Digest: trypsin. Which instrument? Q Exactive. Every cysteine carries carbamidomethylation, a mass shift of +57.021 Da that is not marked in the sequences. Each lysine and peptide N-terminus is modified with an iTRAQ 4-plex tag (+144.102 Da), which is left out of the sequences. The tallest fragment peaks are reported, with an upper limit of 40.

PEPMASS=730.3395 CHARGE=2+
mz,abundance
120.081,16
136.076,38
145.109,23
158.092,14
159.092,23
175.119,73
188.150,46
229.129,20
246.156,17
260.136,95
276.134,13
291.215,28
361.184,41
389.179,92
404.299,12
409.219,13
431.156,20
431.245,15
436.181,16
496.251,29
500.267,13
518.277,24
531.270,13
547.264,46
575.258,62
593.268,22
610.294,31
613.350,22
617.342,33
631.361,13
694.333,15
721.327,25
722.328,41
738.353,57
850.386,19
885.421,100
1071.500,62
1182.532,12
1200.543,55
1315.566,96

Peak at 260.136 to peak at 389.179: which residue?
Subtraction gives 129.043, which matches the residue mass of glutamate (E) (129.043).

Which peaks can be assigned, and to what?
885.42 → y7
260.14 → b1
389.18 → b2
175.12 → y1
575.26 → b3
1071.50 → y8
738.35 → y6
1200.54 → y9
547.26 → a3
722.33 → b4
361.18 → a2
136.08 → imm. Y
610.29 → y5
496.25 → y4
721.33 → precursor-H2O(2+)
159.09 → imm. W
145.11 → intact tag
593.27 → y5-NH3
229.13 → y2-NH3
850.39 → b5
246.16 → y2
436.18 → internal NSYA
120.08 → imm. F
694.33 → a4
158.09 → y1-NH3
409.22 → y3
276.13 → internal FQ
1182.53 → y9-H2O

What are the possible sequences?
DEWFQNSYAR
Estimated confidence: firm

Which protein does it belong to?
Tektin-4 (Tekt4, Q149S1), residues 54 to 63.

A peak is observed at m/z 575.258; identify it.
m/z 575.258 represents b3, namely the first 3 residues (DEW), charge 1+.